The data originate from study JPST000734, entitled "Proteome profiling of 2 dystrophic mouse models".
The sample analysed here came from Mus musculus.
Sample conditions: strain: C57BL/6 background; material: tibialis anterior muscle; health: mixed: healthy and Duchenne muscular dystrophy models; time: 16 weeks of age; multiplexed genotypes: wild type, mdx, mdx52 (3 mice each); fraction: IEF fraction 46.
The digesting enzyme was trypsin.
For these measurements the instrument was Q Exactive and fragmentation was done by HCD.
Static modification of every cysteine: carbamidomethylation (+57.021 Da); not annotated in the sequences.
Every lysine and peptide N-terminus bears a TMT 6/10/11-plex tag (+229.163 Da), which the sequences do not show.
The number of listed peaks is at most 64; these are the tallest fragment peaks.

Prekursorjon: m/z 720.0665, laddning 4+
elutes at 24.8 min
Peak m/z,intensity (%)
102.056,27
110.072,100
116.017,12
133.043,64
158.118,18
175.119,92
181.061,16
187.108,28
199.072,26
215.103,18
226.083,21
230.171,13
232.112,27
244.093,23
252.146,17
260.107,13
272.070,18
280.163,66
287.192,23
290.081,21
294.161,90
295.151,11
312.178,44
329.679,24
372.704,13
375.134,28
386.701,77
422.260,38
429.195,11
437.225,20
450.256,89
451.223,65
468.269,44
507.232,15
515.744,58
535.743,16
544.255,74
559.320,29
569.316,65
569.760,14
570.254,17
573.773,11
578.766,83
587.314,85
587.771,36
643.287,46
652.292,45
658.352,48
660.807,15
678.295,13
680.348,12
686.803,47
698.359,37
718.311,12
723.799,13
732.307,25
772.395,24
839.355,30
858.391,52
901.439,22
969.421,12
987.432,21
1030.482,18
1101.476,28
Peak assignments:
175.119: y(1) +R
312.178: y(2) +H
468.269: y(4) +GV
569.316: y(5) +T
698.359: y(6) +E
858.391: y(7) +C
987.432: y(8) +E
1101.476: y(9) +N
287.192: b(1) +G
450.256: b(2) +Y
587.314: b(3) +H
294.161: b(3)++
658.352: b(4) +A
329.679: b(4)++
772.395: b(5) +N
386.701: b(5)++
901.439: b(6) +E
451.223: b(6)++
1030.482: b(7) +E
515.744: b(7)++
544.255: b(8)++ +G
587.771: b(9)++ +S
652.292: b(10)++ +E
732.307: b(11)++ +C
839.355: b(13)++ +VD
295.151: y(2)-NH3
680.348: y(6)-H2O
969.421: y(8)-H2O
507.232: b(7)-NH3++
535.743: b(8)-NH3++
578.766: b(9)-H2O++
643.287: b(10)-H2O++
723.799: b(11)-NH3++
422.260: a(2)
559.320: a(3)
187.108: int VD-CO
215.103: int VD
226.083: int NE-H2O
232.112: int CV-CO
244.093: int NE
260.107: int CV
272.070: int EC-H2O
290.081: int EC
375.134: int CVD
102.056: imm E
110.072: imm H
133.043: imm C(cam)
230.171: intact tag
Best match: GYHANEEGSECVDVNECETGVHR, probability 99%
Calculated monoisotopic mass: 2876.2293 Da | Mass error: +2.6 ppm | Bond coverage: 20 of 22 | Organism: Mus musculus